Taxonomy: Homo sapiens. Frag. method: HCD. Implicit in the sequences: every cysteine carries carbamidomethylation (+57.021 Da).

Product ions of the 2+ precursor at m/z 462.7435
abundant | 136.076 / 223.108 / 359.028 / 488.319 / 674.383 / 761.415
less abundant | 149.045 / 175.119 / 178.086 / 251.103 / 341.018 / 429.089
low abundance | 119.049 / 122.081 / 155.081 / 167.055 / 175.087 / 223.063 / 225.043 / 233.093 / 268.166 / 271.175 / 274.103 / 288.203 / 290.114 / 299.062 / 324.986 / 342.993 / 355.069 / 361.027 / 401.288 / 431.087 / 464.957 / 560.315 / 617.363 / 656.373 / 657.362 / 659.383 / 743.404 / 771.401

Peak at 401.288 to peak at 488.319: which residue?
The spacing comes out at 87.031. That corresponds to serine (S), residue mass 87.032.

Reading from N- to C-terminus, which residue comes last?
It is arginine (R).

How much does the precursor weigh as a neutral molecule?
Neutral mass = 2 × (m/z − 1.00728) = 923.472 Da.

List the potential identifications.
YSGESLLR - near certain

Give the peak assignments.
immonium Y at 136.076; y1+ at 175.119; a2+ at 223.108; b2-H2O+ at 233.093; b2+ at 251.103; y2-NH3+ at 271.175; int SGE at 274.103; y2+ at 288.203; b3-H2O+ at 290.114; y3+ at 401.288; y4+ at 488.319; y5+ at 617.363; y6-H2O+ at 656.373; y6-NH3+ at 657.362; y6+ at 674.383; y7-H2O+ at 743.404; y7+ at 761.415

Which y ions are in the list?
y1, y2, y3, y4, y5, y6 and y7.

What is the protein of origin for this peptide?
Uncharacterized protein C3orf20 (C3orf20, Q8ND61), residues 599 to 606.

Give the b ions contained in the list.
b2.